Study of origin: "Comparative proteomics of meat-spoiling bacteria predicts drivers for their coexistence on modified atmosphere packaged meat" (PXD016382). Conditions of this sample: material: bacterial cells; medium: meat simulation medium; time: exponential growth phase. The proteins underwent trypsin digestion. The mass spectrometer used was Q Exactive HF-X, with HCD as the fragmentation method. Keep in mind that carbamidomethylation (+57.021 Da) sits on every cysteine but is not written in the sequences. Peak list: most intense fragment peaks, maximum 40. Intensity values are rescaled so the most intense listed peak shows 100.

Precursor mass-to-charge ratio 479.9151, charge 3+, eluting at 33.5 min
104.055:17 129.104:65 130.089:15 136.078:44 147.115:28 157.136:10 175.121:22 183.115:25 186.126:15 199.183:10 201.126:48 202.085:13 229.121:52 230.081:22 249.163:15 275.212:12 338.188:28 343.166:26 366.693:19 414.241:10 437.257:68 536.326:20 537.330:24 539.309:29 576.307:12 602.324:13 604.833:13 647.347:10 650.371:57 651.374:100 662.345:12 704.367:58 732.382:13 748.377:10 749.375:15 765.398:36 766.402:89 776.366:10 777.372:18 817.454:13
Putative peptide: NDMSEKLDMVKK
Match probability: 0.90
Mods: none
Chemical formula: C59H104N16O21S2
Calculated monoisotopic mass: 1436.7003 Da
Intensity explained: 20%
Backbone bonds with an ion: 5 of 11
Precursor neutral mass: 1436.723 Da
Marked peaks:
m/z 129.104: y1-H2O
m/z 539.309: y9^2
m/z 147.115: y1
m/z 230.081: b2
m/z 104.055: immonium M
m/z 130.089: y1-NH3
m/z 604.833: y10^2
m/z 202.085: a2
m/z 275.212: y2
m/z 662.345: y11^2